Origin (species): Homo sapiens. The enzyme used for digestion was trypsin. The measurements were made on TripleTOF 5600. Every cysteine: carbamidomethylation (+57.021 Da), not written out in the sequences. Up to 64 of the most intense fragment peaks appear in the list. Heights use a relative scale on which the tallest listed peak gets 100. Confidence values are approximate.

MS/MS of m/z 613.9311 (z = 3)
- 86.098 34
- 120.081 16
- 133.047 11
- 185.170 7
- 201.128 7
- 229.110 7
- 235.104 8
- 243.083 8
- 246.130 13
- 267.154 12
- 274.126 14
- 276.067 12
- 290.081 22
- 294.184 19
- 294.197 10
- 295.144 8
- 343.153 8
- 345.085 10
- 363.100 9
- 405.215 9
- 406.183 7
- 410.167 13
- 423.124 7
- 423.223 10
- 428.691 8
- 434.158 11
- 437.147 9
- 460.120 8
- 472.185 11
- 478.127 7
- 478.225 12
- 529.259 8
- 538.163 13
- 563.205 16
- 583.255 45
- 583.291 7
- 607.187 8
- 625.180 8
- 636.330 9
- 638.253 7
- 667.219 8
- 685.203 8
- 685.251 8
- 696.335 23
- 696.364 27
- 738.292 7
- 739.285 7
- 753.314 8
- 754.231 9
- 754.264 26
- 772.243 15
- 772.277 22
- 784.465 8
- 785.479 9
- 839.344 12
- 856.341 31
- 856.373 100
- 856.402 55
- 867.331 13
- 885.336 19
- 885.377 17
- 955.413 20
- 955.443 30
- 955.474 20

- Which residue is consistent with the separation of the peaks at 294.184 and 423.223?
  Gap 129.039: glutamate (E), residue mass 129.043.

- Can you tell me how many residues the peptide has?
  14 residues long.

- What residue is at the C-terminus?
  Lysine, symbol K.

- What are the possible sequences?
  FFDCDSLVCLCEFK (prob. 99%)

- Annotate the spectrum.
  86.10  Imm-L/I
120.08  Imm-F
267.15  a2
276.07  internal-DC
290.08  internal-CE
294.18  y2
295.14  b2
405.22  y3-H2O
410.17  b3
423.22  y3
428.69  y6++
437.15  internal-CEF
478.13  internal-DCDS
478.23  y7++
538.16  internal-FDCD
583.26  y4
667.22  b5-H2O
696.34  y5
754.26  b6-H2O
839.34  y6-NH3
856.37  y6
867.33  b7-H2O
885.34  b7
955.44  y7

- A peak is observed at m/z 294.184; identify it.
  The peak at m/z 294.184 is assigned to y2, which represents the last 2 residues (FK), charge 1+.